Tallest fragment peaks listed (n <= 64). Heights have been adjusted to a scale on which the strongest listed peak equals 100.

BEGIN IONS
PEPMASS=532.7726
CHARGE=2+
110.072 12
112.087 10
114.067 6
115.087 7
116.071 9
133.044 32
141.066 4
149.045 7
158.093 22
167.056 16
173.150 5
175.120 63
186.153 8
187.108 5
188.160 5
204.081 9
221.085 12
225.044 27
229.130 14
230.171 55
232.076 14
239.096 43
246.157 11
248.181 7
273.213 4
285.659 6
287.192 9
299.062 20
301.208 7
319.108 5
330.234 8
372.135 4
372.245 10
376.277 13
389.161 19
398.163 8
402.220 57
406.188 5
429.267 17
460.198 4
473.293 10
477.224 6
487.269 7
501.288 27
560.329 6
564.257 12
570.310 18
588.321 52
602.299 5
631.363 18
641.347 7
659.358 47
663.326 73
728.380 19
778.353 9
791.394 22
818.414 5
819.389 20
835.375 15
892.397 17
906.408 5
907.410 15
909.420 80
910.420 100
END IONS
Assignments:
mz,ion
663.33,y(6)
175.12,y(1)
402.22,b(2)
230.17,cleaved tag
588.32,b(4)
659.36,b(5)
133.04,imm. C(cam)
501.29,b(3)
791.39,a(6)
158.09,y(1)-NH3
819.39,b(6)
389.16,y(3)-NH3
570.31,b(4)-H2O
631.36,a(5)
232.08,int AC[Carbamidomethyl]
229.13,y(2)-NH3
564.26,y(5)
246.16,y(2)
112.09,imm. R-NH3
473.29,a(3)
778.35,y(7)
287.19,b(1)
204.08,int AC[Carbamidomethyl]-CO
641.35,b(5)-H2O
477.22,y(4)
560.33,a(4)
187.11,int VS
406.19,y(3)
319.11,int SAC[Carbamidomethyl]
460.20,y(4)-NH3
Candidate peptides:
* [TMT6plex]-GN[Deamidated]VSAC[Carbamidomethyl]AR: 99%
PTMs: a TMT 6/10/11-plex tag on the N-terminus, deamidation on N2 and carbamidomethylation on C6; Calculated mass: 1063.5283 Da; Source protein: Torsin-1A (Tor1a, Q9ER39); Organism: Mus musculus

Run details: Sample: Mus musculus. The sample: strain: C57BL/6J; material: pancreatic islets.